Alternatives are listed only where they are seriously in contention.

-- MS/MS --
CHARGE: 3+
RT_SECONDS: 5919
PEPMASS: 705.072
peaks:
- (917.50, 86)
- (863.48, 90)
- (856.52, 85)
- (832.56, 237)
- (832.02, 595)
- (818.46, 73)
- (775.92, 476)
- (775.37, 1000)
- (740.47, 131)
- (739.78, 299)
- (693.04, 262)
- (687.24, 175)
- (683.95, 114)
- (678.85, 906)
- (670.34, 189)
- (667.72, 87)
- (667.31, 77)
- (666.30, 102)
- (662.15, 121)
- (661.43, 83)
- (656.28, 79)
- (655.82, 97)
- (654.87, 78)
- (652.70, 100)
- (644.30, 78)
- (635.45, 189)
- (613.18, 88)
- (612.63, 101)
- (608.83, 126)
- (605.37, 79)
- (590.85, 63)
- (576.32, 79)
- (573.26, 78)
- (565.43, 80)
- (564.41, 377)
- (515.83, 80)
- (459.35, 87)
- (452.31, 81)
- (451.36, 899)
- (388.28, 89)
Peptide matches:
#1 (+304.21)-DADLVVLDADFALK(+304.21): 0.90
Monoisotopic mass: 2112.1964 Da; Matched intensity: 50%; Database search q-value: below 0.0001; Taxon: Streptomyces formicae; Stretches of unproven order: D1-V5
Assignments:
451.36,y1
452.31,y1+i
515.83,b7^2
564.41,y2
565.43,y2+i
573.26,b8^2
608.83,b9^2
635.45,y3
666.30,b10^2
739.78,b11^2
775.37,b12^2
818.46,b5
832.02,b13^2
917.50,b6

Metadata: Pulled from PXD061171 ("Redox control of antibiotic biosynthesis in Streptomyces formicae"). The sample analysed here came from Streptomyces formicae. Sample details: material: whole-cell biomass; medium: SFM agar; time: 5 days growth. The protease here was trypsin. Acquisition details: instrument Orbitrap Eclipse, fragmentation CID. Expect fragment mass errors of up to 0.5 m/z.